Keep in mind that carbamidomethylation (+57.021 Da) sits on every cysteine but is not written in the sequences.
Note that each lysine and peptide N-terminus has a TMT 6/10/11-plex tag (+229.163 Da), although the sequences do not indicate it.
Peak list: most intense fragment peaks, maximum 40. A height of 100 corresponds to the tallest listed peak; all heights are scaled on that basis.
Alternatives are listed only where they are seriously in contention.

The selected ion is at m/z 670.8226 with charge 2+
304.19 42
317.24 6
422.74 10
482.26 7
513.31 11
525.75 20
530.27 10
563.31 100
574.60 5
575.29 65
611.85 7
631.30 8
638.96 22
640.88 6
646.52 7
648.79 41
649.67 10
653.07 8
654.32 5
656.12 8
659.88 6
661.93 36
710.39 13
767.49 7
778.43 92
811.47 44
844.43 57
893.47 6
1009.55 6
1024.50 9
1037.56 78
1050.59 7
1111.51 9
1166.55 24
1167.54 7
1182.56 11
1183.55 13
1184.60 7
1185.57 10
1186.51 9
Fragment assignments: y2 304.19, y4 530.27, y5 631.30, y6 778.43, y7 893.47, y8 1024.50, b1 317.24, b3 563.31, b4 710.39, b5 811.47, b7 1037.56, b8 1166.55, a7 1009.55, precursor-H2O²⁺ 661.93, b8 isotope 1167.54
Proposed peptide: SMDFTPEER [almost certain]
Modifications: only the fixed ones
Molecular formula: C54[13C]4H90N13[15N]O20S
Error: +1.9 ppm
Cleavages seen: 7 of 8
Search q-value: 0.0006
Taxon: Homo sapiens
Residues the ladder does not order: P6-E7

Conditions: Sampled organism(s): Homo sapiens. The sample: run type: fraction series; strain: Jurkat; material: cells; health: T-cell acute lymphoblastic leukemia cell line; time: 4 hours; tmt channels: vehicle (DMSO) x3, ALV1 1 µM, ALV2 1 µM; fraction: 8. Enzyme used for proteolysis: trypsin. Instrument = Orbitrap Fusion Lumos; fragmentation = CID. Fragment tolerance: 0.5 m/z.